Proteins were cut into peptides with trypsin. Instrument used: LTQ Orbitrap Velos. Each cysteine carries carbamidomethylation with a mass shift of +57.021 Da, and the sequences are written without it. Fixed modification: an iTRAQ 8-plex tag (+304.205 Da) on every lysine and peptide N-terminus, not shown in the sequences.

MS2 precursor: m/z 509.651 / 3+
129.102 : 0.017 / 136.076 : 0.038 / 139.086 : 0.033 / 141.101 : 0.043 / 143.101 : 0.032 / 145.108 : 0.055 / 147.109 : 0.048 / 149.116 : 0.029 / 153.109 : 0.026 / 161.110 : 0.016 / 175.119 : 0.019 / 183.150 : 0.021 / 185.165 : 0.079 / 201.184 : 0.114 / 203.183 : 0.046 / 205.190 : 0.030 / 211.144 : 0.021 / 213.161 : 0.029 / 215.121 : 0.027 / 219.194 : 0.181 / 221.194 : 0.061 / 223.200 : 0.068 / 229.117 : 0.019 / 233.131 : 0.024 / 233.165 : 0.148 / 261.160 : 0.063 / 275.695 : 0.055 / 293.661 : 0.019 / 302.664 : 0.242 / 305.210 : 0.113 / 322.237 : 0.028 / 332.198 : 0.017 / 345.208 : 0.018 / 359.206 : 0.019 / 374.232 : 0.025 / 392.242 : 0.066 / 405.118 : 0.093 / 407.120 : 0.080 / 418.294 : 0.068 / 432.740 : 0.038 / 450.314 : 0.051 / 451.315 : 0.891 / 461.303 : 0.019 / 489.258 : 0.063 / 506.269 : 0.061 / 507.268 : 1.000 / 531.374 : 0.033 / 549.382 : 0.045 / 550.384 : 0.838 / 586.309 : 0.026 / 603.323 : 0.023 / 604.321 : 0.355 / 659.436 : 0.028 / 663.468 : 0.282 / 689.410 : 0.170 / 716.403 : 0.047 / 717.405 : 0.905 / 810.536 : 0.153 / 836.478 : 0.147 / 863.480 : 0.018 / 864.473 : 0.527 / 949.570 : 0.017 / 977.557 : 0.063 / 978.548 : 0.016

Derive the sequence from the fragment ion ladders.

Precursor m/z = 509.651, charge = 3+, neutral mass = 1525.931 Da.

From the C-terminus, the y series, with water plus one proton (19.018) as its origin:
y1 451.315: +432.297 = K(+304.21)
y2 550.384: +99.069 = V
y3 663.468: +113.084 = L/I
y4 810.536: +147.068 = F
Gap between the last y ion and the whole peptide (MH+): 716.40 = a gap of unknown composition

b series (read from the N-terminus; start 1.007, a proton):
b1 392.242: +391.235 = S with the terminal +304.21
b2 507.268: +115.026 = D
b3 604.321: +97.053 = P
b4 717.405: +113.084 = L/I
b5 864.473: +147.068 = F
b6 977.557: +113.084 = L/I
Last b ion to whole peptide (MH+, less water): 531.37 = a gap that may be K(+304.21) + V (this step gives no order)

Peptide: SDPLFIVK | calculated mass: 1525.933 Da. Caveat: nothing in these steps tells L from I.

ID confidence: very high
Ions assigned: internal PL-CO at 183.150, internal IV-CO at 185.165, internal PL at 211.144, internal IV at 213.161, internal LF-CO at 233.165, internal LF at 261.160, y2 2+ at 275.695, intact tag at 305.210, b1 at 392.242, y1 at 451.315, b2-H2O at 489.258, b2 at 507.268, y2 at 550.384, b3-H2O at 586.309, b3 at 604.321, y3 at 663.468, a4 at 689.410, b4 at 717.405, y4 at 810.536, a5 at 836.478, b5 at 864.473, b6 at 977.557